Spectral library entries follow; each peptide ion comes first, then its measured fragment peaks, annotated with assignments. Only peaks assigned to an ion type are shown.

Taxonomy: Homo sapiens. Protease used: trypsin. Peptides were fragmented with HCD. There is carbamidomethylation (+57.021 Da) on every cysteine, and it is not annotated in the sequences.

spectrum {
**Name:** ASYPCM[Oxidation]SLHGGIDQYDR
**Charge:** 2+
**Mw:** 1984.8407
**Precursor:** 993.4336
m/z	RA	label
110.072	18	imm. H
133.044	4	imm. C(cam)
136.076	100	imm. Y
158.093	5	y_1-NH3+
175.120	49	y_1+
230.097	6	internal PC-CO
258.091	29	internal PC
405.128	6	internal PCM[Oxidation]
564.241	7	y_4-NH3+
581.268	55	y_4+
696.288	18	y_5+
800.860	15	y_14-CH4SO++
801.363	29	y_14-CH4SO++ iso1
832.868	8	y_14++
866.401	21	y_7+
923.420	66	y_8+
1060.486	51	y_9+
1173.552	7	y_10+
1174.549	9	y_10+ iso1
1260.601	13	y_11+
}
ID confidence: 99%